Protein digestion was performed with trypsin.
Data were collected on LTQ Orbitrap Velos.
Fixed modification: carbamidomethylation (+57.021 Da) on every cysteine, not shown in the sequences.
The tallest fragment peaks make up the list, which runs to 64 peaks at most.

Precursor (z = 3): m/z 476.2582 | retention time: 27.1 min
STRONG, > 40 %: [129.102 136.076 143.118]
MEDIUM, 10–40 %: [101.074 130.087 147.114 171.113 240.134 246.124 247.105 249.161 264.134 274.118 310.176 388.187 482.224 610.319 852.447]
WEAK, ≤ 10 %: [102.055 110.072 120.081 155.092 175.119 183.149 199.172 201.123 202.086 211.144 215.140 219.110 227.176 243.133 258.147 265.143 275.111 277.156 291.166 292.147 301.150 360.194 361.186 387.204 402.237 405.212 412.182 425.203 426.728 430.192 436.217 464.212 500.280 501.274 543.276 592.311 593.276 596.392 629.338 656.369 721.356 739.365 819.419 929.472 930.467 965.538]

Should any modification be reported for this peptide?
No, none to report.

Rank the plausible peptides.
GLQYLLEKGDYK 99%

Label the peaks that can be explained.
- imm(E), 102.055
- y1-H2O, 129.102
- y1-NH3, 130.087
- imm(Y), 136.076
- a2, 143.118
- y1, 147.114
- b2, 171.113
- int(LE-CO), 215.140
- int(LL), 227.176
- int(EK-H2O), 240.134
- int(LE), 243.133
- int(YL-CO), 249.161
- int(EK), 258.147
- int(YL), 277.156
- int(KGD), 301.150
- y2, 310.176
- int(LQY), 405.212
- y3, 425.203
- y7++, 426.728
- int(EKGD), 430.192
- y4-H2O, 464.212
- y4, 482.224
- y5-H2O, 592.311
- y5, 610.319
- y6-H2O, 721.356
- y6, 739.365
- y7, 852.447
- y8, 965.538